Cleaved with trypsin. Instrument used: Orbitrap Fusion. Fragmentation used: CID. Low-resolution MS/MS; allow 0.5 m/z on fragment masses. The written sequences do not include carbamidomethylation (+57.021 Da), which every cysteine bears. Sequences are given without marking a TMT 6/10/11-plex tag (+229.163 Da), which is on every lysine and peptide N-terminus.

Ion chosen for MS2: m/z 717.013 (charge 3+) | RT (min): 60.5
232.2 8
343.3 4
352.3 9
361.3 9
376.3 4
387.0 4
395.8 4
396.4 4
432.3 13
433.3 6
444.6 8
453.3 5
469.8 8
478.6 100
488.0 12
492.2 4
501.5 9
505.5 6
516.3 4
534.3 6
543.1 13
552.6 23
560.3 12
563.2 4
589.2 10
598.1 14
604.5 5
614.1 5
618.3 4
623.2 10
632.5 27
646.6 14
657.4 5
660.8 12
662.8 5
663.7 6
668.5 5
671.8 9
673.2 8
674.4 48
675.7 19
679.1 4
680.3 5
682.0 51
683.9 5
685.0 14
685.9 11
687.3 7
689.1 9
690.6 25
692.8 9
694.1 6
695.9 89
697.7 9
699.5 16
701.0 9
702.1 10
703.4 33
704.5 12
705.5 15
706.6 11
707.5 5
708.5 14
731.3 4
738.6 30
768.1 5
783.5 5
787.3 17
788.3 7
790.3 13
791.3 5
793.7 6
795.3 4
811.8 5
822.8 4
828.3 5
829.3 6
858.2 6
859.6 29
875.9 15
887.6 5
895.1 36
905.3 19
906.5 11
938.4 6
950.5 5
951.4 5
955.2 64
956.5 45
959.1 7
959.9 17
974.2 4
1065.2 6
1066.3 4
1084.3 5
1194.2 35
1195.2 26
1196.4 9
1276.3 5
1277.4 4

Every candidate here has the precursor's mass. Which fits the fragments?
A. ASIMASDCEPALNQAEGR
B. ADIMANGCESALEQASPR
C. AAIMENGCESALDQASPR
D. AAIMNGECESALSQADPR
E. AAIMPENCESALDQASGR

A; ASIMASDCEPALNQAEGR. b and y ions matched: 20 for A, 3 for B, 2 for C, 4 for D and 2 for E.

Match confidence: 0.99
Peak assignments:
* 232.2 = y2
* 361.3 = y3
* 432.3 = y4
* 560.3 = y5
* 674.4 = y6
* 787.3 = y7
* 955.2 = y9
* 478.6 = y9²⁺
* 1084.3 = y10
* 623.2 = y11²⁺
* 680.3 = y12²⁺
* 703.4 = b5
* 352.3 = b5²⁺
* 790.3 = b6
* 905.3 = b7
* 1194.2 = b9
* 598.1 = b9²⁺
* 646.6 = b10²⁺
* 682.0 = b11²⁺
* 738.6 = b12²⁺
* 795.3 = b13²⁺
* 859.6 = b14²⁺
* 895.1 = b15²⁺
* 959.9 = b16²⁺
* 543.1 = y10²⁺ or y5-NH3
* 704.5 = b5 13C
* 788.3 = y7 13C
* 791.3 = b6 13C
* 1195.2 = b9 13C